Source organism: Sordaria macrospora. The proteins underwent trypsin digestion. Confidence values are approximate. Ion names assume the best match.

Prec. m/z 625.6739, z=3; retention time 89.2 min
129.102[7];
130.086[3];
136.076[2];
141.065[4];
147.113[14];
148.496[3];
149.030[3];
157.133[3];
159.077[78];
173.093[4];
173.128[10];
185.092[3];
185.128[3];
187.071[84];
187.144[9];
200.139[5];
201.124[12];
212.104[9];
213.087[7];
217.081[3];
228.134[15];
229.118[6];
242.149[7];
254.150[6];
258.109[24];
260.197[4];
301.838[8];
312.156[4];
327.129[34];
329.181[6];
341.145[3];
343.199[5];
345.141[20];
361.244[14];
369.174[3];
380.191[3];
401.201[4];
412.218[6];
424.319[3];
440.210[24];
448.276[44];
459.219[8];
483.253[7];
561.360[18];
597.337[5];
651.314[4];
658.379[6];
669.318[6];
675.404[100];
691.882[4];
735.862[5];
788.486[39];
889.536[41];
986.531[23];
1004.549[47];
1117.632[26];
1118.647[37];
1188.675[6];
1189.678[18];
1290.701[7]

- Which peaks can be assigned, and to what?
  [(147.113, "y1"), (260.197, "y2"), (361.244, "y3"), (448.276, "y4"), (561.360, "y5"), (675.404, "y6"), (788.486, "y7"), (889.536, "y8"), (1188.675, "y11"), (187.071, "b2"), (258.109, "b3"), (345.141, "b4"), (129.102, "y1-H2O"), (130.086, "y1-NH3"), (658.379, "y6-NH3"), (327.129, "b4-H2O"), (440.210, "b5-H2O"), (669.318, "b7-H2O"), (159.077, "a2"), (157.133, "int AL-CO"), (173.093, "int TA"), (173.128, "int SI-CO"), (185.128, "int AL"), (200.139, "int IN-CO"), (201.124, "int SI"), (217.081, "int DT"), (228.134, "int IN"), (229.118, "int LD"), (242.149, "int IQ"), (329.181, "int SIQ"), (343.199, "int IQT"), (401.201, "int TALD")]

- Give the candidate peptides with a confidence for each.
  1. DAASIQTALDTINLSTLK, probability 0.99

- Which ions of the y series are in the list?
  y1, y2, y3, y4, y5, y6, y7, y8 and y11.

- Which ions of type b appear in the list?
  b2, b3 and b4.